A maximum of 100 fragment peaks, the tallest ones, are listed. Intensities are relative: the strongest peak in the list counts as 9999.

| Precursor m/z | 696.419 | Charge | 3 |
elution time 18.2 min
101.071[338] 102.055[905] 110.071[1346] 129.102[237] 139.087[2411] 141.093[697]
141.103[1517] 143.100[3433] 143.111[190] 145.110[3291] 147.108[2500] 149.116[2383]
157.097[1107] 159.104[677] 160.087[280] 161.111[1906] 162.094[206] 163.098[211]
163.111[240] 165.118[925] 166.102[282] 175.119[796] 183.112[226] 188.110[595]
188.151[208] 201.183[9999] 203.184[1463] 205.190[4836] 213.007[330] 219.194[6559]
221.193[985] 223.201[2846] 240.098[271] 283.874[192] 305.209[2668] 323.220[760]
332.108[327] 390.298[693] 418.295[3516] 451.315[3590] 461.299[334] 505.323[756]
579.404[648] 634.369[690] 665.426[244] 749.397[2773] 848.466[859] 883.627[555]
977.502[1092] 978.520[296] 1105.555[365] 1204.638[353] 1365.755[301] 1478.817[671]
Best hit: (itraq8)-LSEDVEQVK(itraq8)K(itraq8)
Estimated confidence: almost certain
Monoisotopic mass: 2086.2402 Da
Matched intensity: 26%
Protein match: Syntaxin-1B (A0A3Q1HTA1)
Protein's organism: Acanthochromis polyacanthus
Order taken from the database: none
Matched peaks: 101.071 -> Imm-Q; 102.055 -> Imm-E; 305.209 -> whole tag; 332.108 -> int(SED); 390.298 -> a1; 418.295 -> b1; 451.315 -> y1; 505.323 -> b2; 634.369 -> b3; 749.397 -> b4; 848.466 -> b5; 883.627 -> y2; 977.502 -> b6; 1105.555 -> b7; 1204.638 -> b8

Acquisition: The sample comes from Acanthochromis polyacanthus. Conditions of this sample: material: whole brain; time: juvenile, 5 weeks old; extract: protein, tryptic peptides, SCX fractionated; mixed channels: control and elevated CO2 (short-term, long-term, inter-generational) for sensitive and tolerant parental phenotypes. The peptides come from proteins digested with trypsin. Note that the instrument was Q Exactive HF.